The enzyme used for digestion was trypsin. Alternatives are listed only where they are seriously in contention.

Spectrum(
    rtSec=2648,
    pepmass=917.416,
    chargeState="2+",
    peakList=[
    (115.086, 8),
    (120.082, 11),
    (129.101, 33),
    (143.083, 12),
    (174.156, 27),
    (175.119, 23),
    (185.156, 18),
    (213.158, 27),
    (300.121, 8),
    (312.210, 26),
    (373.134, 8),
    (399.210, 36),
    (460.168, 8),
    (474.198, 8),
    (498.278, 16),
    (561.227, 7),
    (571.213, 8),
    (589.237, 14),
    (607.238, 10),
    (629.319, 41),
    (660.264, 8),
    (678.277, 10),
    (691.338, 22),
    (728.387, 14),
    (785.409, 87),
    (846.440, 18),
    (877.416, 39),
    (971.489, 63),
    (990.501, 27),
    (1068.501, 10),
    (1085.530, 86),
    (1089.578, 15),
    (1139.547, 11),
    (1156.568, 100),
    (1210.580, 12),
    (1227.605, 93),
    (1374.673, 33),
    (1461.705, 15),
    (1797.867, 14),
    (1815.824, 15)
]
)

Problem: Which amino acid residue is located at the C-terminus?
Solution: R, arginine.

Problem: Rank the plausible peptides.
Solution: AAN[Deamidated]DSFAANWGVMVSHR [95%]

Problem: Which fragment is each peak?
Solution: 1156.568 y10; 1227.605 y11; 785.409 y7; 1085.530 y9; 971.489 y8; 629.319 y5; 399.210 y3; 1374.673 y12; 175.119 y1; 498.278 y4; 1461.705 y13; 728.387 y6; 143.083 b2; 1210.580 y11-NH3; 1139.547 y10-NH3; 120.082 imm F; 1068.501 y9-NH3; 678.277 b7; 607.238 b6; 660.264 b7-H2O; 373.134 b4; 115.086 a2; 460.168 b5

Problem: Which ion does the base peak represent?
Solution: m/z 1156.568, ion y10, the last 10 residues (ANWGVMVSHR), charge 1+.

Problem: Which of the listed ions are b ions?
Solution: b2, b4, b5, b6 and b7.

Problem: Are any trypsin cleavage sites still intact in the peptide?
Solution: The peptide contains none.

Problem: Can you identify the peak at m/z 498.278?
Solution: The ion at m/z 498.278 is y4, corresponding to the last 4 residues (VSHR), charge 1+.